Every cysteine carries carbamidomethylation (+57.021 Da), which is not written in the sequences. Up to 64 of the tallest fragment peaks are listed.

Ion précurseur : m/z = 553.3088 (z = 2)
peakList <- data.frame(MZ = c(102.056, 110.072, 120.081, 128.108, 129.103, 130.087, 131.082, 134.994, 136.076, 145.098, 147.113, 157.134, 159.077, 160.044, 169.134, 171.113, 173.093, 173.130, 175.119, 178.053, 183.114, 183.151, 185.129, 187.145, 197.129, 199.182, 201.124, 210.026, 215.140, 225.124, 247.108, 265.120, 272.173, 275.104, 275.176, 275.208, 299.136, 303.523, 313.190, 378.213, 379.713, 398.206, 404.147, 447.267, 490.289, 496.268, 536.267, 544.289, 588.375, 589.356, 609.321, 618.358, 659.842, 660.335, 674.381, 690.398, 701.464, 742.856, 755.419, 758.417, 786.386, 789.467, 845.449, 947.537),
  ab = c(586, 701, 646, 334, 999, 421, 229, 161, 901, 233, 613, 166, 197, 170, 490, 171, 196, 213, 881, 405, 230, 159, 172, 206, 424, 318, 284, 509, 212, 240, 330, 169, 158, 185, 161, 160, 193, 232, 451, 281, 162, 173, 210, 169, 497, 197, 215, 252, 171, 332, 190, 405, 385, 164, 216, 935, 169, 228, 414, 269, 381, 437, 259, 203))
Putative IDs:
* GTGTVTVALMR | 99%
Formula: C46H84N14O15S
Monoisotopic mass: 1104.5961 Da
Bonds covered: 5 of 10
Observed mass: 1104.603 Da
Peak assignments: y6 690.398 | y1 175.119 | y7 789.467 | y5 589.356 | a2 131.082 | y9 947.537 | b2 159.077 | b4-H2O 299.136 | b5-H2O 398.206

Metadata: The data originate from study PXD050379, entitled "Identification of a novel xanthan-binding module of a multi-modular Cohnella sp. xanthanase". The sample analysed here came from Cohnella sp. Sample conditions: strain: 56 VKM B-36720; genome: JAZDQE000000000; material: culture supernatant (secretome); extract: in-gel tryptic digest. Digestion was done with trypsin. Acquisition details: instrument Q Exactive HF, fragmentation HCD.